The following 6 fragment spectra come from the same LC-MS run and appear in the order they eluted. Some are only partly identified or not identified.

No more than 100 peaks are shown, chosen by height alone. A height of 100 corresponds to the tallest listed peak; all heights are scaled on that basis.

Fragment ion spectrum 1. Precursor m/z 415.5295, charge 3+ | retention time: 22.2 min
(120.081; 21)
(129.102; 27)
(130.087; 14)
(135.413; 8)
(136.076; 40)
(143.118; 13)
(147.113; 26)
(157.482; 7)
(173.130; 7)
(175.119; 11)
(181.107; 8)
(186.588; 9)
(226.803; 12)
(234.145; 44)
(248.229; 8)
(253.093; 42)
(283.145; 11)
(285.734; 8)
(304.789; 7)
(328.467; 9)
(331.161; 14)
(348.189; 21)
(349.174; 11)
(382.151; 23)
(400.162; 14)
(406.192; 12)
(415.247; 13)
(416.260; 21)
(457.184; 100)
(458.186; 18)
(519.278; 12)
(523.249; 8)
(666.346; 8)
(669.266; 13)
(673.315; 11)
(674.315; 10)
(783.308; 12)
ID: HDFGPDNLNSK as its M+1 isotope (99%)
Annotated peaks: imm. F 120.081 | y1-H2O 129.102 | y1-NH3 130.087 | y1 147.113 | y2 234.145 | b2 253.093 | y3-NH3 331.161 | y3 348.189 | b3-H2O 382.151 | b3 400.162 | b4 457.184 | b4 13C 458.186 | b6 669.266 | y6-NH3 673.315 | y6-NH3 13C 674.315 | b7 783.308

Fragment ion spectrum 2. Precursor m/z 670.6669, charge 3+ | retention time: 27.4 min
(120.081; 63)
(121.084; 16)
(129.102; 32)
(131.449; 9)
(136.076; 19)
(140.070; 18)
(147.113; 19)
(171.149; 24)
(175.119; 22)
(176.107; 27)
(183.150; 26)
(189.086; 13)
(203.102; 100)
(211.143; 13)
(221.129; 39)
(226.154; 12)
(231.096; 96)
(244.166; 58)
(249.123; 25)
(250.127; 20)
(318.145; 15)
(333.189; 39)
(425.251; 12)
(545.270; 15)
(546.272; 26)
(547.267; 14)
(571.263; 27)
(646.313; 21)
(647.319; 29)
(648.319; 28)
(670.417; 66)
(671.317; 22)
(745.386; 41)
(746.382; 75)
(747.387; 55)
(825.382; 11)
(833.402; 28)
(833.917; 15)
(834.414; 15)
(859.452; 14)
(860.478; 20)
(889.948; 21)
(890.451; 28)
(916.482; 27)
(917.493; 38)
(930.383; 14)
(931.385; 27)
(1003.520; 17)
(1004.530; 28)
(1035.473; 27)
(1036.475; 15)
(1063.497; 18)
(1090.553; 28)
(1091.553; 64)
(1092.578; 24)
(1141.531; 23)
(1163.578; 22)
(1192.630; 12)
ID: TELTSSNLKDENSFQAPK as its M+1 isotope (90%)
Annotated peaks: imm. F 120.081 | imm. F 13C 121.084 | y1-H2O 129.102 | y1 147.113 | a2 203.102 | y2-H2O 226.154 | b2 231.096 | y2 244.166 | y4-H2O 425.251 | b10++ 545.270 | y15++ 833.402 | y16++ 889.948 | y16++ 13C 890.451 | y9 1035.473 | y9 13C 1036.475 | y10 1163.578

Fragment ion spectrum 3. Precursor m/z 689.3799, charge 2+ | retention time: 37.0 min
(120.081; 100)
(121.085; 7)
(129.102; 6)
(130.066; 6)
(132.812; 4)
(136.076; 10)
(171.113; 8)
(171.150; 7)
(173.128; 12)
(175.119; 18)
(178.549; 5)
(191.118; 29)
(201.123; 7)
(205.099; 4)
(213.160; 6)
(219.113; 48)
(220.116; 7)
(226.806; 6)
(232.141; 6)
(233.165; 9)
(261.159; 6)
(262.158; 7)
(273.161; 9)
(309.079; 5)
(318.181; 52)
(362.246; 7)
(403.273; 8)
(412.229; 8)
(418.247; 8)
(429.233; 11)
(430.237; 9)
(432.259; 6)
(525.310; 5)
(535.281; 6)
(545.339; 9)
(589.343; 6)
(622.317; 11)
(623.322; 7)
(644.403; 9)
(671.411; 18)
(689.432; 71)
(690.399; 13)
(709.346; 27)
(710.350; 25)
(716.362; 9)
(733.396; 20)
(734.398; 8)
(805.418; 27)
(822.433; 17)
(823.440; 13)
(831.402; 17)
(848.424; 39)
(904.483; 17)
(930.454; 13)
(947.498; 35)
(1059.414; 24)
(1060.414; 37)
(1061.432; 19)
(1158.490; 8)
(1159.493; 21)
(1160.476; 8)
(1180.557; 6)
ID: IGFLVDGSK(carb)GVSR (90%)
Annotated peaks: imm. F 120.081 | imm. F 13C 121.085 | b2 171.113 | y1 175.119 | b3 318.181 | y5 589.343 | y7 733.396 | y7 13C 734.398 | y8-NH3 831.402 | y8 848.424 | y9 947.498

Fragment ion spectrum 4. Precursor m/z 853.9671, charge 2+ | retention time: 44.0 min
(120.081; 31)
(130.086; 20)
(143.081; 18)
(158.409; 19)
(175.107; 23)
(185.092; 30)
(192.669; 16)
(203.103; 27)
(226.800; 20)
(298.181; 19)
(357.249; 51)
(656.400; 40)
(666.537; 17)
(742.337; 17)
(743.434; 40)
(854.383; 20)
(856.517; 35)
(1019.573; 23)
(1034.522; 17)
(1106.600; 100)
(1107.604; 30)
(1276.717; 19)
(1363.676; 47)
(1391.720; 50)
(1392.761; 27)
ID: TTLN(deam)GISYLSPTTPLK (90%)
Annotated peaks: y1-NH3 130.086 | a2 175.107 | b2-H2O 185.092 | b2 203.103 | b3-H2O 298.181 | y3 357.249 | y6 656.400 | y7 743.434 | y8 856.517 | y9 1019.573 | b10-NH3 1034.522 | y10 1106.600 | y10 13C 1107.604 | y12 1276.717 | y13 1391.720

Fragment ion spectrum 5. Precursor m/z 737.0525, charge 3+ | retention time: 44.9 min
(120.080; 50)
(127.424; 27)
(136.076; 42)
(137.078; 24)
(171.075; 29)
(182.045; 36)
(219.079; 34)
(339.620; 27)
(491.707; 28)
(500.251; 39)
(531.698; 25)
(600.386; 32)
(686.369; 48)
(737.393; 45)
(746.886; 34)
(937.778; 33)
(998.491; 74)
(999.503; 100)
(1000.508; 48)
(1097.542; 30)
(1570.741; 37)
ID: ITDSHSFPLVLPSEPELAEK (60%)
Annotated peaks: imm. F 120.080 | y9++ 500.251 | y6 686.369 | b9 998.491 | y9 999.503 | y9 13C 1000.508

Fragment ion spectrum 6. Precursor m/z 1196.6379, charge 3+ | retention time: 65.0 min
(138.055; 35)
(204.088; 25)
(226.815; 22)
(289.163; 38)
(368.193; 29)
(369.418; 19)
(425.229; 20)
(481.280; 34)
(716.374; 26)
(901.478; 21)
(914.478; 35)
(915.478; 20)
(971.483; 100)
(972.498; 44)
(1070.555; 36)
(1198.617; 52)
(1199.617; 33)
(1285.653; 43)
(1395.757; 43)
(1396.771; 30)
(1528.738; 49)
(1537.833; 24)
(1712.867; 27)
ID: SITPEVLKPDMIAPGVNILAGWSGAVGPTGLAADNR (90%)
Annotated peaks: y2 289.163 | internal PGVN 368.193 | internal PGVNI 481.280 | y7 716.374 | y9 914.478 | y9 13C 915.478 | y10 971.483 | y11 1070.555 | y13 1198.617 | y13 13C 1199.617 | y14 1285.653 | b13 1395.757 | b13 13C 1396.771 | y16 1528.738 | y18 1712.867

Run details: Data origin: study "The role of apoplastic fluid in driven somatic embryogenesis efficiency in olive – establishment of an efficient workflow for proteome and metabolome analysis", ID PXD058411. The sample was obtained from Olea europaea subsp. europaea. The study develops a workflow to analyse proteins and metabolites secreted by olive embryogenic cultures into their liquid conditioned medium, to explore factors affecting somatic embryogenesis competence. Secreted proteins were concentrated by lyophilization, precipitated, and identified by LC-MS/MS, while metabolites were profiled by NMR against fresh control medium. Sample conditions: strain: cultivar Galega vulgar, embryogenic line; material: conditioned culture medium (secretome). Proteins were subjected to digestion with trypsin. Acquired on Orbitrap Exploris 240.